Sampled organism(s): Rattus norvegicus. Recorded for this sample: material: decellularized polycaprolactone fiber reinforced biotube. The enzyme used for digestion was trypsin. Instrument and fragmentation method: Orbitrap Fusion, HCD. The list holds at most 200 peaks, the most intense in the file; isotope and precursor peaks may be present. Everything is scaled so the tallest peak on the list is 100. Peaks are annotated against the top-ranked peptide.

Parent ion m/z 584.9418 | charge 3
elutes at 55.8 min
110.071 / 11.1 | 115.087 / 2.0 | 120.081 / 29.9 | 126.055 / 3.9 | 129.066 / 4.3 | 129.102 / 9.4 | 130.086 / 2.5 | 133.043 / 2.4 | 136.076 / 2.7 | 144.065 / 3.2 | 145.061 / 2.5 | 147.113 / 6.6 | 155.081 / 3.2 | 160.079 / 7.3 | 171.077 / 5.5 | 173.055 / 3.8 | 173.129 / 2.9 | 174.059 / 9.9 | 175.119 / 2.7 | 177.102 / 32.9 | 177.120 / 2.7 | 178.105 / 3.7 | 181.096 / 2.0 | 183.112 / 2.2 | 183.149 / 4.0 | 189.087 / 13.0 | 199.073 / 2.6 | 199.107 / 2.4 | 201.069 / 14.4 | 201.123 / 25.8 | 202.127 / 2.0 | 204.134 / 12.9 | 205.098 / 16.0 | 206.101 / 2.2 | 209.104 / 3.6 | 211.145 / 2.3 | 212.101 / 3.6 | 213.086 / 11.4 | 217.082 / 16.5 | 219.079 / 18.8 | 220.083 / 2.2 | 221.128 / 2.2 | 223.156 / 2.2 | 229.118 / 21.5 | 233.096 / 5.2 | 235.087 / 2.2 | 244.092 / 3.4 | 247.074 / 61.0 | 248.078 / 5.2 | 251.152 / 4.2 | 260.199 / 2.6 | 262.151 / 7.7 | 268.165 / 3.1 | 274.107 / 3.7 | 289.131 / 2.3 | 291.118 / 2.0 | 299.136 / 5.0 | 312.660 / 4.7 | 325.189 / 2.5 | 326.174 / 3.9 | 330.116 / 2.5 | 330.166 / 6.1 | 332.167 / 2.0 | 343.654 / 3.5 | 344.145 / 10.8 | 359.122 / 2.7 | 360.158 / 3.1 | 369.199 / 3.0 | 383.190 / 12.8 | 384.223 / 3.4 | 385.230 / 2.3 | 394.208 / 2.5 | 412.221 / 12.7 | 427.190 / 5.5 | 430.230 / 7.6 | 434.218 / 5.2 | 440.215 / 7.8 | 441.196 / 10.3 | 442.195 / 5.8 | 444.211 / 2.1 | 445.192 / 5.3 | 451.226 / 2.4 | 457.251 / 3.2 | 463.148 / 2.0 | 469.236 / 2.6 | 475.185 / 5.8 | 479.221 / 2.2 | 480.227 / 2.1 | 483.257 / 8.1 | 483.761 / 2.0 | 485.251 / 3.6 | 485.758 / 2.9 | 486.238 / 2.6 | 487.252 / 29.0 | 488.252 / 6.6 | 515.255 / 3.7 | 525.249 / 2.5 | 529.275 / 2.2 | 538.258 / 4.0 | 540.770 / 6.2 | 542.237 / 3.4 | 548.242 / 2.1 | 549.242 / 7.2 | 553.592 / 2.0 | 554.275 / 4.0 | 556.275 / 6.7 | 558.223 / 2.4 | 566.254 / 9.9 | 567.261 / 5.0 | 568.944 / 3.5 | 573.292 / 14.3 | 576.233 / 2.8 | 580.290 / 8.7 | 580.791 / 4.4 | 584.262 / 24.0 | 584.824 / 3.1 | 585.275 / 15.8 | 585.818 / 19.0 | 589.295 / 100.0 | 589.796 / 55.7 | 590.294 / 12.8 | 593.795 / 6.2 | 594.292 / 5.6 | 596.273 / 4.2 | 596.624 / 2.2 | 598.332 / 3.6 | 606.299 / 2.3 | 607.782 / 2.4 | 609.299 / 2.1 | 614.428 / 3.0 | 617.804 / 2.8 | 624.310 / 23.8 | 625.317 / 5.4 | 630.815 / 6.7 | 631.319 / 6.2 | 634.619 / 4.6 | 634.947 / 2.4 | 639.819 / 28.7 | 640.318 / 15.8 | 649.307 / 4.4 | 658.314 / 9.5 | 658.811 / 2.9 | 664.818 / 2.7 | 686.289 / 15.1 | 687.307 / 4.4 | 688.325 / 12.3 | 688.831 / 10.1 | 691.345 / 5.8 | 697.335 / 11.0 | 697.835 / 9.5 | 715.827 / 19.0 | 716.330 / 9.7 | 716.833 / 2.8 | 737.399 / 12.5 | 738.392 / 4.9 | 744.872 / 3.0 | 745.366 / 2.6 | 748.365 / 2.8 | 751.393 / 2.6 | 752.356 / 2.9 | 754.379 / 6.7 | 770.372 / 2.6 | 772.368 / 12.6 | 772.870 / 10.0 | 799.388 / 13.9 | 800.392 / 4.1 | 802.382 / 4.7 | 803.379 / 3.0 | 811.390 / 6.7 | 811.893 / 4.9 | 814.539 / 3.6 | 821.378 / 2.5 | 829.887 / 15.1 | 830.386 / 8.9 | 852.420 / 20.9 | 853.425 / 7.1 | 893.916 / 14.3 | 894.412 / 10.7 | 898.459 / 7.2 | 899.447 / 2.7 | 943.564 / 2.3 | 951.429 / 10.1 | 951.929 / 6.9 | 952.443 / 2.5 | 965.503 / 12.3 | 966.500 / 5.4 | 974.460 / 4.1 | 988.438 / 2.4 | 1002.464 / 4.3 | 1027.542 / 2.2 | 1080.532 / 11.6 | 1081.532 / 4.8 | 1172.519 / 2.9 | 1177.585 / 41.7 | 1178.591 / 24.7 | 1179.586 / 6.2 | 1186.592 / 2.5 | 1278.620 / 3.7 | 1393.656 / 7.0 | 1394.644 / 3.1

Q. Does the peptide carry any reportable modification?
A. No modifications to list.

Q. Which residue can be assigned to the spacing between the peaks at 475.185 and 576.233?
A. Observed 101.048, residue mass 101.048, matched to threonine (T).

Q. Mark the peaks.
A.
147.113,y_1 +K
204.134,y_2 +G
430.230,y_4 +PE
487.252,y_5 +G
624.310,y_6 +H
312.660,y_6++
737.399,y_7 +I
369.199,y_7++
852.420,y_8 +D
965.503,y_9 +I
483.257,y_9++
1080.532,y_10 +D
540.770,y_10++
1177.585,y_11 +P
589.295,y_11++
1278.620,y_12 +T
639.819,y_12++
1393.656,y_13 +D
697.335,y_13++
811.390,y_15++ +DI
247.074,b_2 +MD
360.158,b_3 +I
475.185,b_4 +D
576.233,b_5 +T
129.102,y_1-H2O
130.086,y_1-NH3
412.221,y_4-H2O
469.236,y_5-H2O
606.299,y_6-H2O
580.290,y_11-H2O++
630.815,y_12-H2O++
688.325,y_13-H2O++
744.872,y_14-H2O++
802.382,y_15-H2O++
558.223,b_5-H2O
219.079,a_2
332.167,a_3
548.242,a_5
155.081,int GP
181.096,int TP-H2O
189.087,int DT-CO
199.073,int DT-H2O
199.107,int TP
201.123,int DI-CO
213.086,int PD
217.082,int DT
223.156,int IH-CO
229.118,int DI
251.152,int IH
330.166,int IDT
344.145,int DID
441.196,int PDID
445.192,int DIDT
691.345,int PDIDIH
110.071,H immonium
202.127,int DI-CO 13C
220.083,a_2 13C
248.078,b_2 13C
442.195,int PDID 13C
483.761,y_9++ 13C
488.252,y_5 13C
580.791,y_11-H2O++ 13C
589.796,y_11++ 13C
590.294,y_11++ 13C2
625.317,y_6 13C
631.319,y_12-H2O++ 13C
640.318,y_12++ 13C
688.831,y_13-H2O++ 13C
697.835,y_13++ 13C
811.893,y_15++ 13C
853.425,y_8 13C
966.500,y_9 13C
1081.532,y_10 13C
1178.591,y_11 13C
1179.586,y_11 13C2

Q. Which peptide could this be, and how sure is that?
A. MDIDTPDIDIHGPEGK (99%)

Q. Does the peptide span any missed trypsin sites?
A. There are none.

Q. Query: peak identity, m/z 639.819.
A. mz=639.819; ion=y_12++; description=the last 12 residues (TPDIDIHGPEGK), charge 2+

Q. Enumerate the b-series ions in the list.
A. b2, b3, b4 and b5.